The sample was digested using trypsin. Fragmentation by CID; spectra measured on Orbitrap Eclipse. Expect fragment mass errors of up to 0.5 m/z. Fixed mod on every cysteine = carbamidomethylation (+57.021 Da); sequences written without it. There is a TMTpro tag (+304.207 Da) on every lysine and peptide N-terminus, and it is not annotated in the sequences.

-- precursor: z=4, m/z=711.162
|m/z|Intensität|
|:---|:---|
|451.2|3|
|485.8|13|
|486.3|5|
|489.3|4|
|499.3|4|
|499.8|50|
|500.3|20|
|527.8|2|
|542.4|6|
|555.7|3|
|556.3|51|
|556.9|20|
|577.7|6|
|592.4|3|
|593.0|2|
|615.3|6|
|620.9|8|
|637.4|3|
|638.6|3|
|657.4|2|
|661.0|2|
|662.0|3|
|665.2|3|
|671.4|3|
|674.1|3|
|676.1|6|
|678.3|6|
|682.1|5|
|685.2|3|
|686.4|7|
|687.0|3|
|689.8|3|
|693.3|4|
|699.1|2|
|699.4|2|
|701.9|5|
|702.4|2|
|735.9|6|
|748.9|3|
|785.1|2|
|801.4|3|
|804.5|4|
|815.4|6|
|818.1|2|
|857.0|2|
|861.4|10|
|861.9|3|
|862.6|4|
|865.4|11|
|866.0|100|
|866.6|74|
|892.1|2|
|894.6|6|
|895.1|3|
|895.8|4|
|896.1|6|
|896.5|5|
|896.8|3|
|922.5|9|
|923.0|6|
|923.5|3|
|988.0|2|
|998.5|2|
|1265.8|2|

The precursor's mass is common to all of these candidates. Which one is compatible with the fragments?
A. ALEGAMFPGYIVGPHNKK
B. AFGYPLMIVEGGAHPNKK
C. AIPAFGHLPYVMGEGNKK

C, which is AIPAFGHLPYVMGEGNKK. Count of matched b and y ions: 8 for A, 3 for B and 23 for C.

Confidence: very strong, 99%
Peak identities:
451.2 y_1
489.3 b_2
499.8 b_7²⁺
556.3 b_8²⁺
657.4 b_4
801.4 b_12²⁺
804.5 b_5
861.4 b_6
866.0 y_10²⁺
894.6 b_14²⁺
922.5 y_11²⁺
998.5 b_7